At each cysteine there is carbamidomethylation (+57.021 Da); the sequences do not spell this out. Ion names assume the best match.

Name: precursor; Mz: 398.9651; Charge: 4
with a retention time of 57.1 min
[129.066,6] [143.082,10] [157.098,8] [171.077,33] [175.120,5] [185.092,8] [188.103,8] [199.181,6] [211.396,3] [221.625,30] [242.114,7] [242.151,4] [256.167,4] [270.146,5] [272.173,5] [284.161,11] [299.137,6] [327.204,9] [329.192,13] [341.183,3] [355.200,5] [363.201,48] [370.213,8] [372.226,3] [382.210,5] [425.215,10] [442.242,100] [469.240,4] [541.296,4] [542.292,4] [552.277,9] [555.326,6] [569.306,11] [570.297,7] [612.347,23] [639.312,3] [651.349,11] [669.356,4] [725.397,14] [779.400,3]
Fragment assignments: 175.120 = y(1) +R; 272.173 = y(2) +P; 329.192 = y(3) +G; 442.242 = y(4) +P(ox); 221.625 = y(4)++; 555.326 = y(5) +L; 612.347 = y(6) +G; 725.397 = y(7) +P(ox); 363.201 = y(7)++; 129.066 = b(2) +GA; 669.356 = b(8); 425.215 = y(4)-NH3; 382.210 = b(5)-H2O; 552.277 = b(7)-H2O; 651.349 = b(8)-H2O; 779.400 = b(10)-H2O; 143.082 = internal P(ox)G-CO; 157.098 = internal GV; 171.077 = internal P(ox)G; 185.092 = internal AP(ox); 242.114 = internal GAP(ox); 270.146 = internal P(ox)GV; 284.161 = internal GLP(ox); 299.137 = internal GAP(ox)G; 341.183 = internal GLP(ox)G; 355.200 = internal AP(ox)GL; 469.240 = internal P(ox)GVAGA
Peptide: GATGLP(ox)GVAGAP(ox)GLP(ox)GPR
Conf.: 70%
Close rivals: other, 30%

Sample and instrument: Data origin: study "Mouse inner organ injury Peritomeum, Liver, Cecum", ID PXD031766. Organism(s): Mus musculus. NHS-EZ-LINK biotin-labeled matrix pulled down with streptavidin; FASP digestion with Lys-C and trypsin; nano-LC C18 (HSS T3, 105 min gradient) on Q Exactive HF, data-dependent top 10, label-free quantification. Proteins were proteolysed with trypsin. Mass spectrometer Q Exactive HF, fragmentation HCD.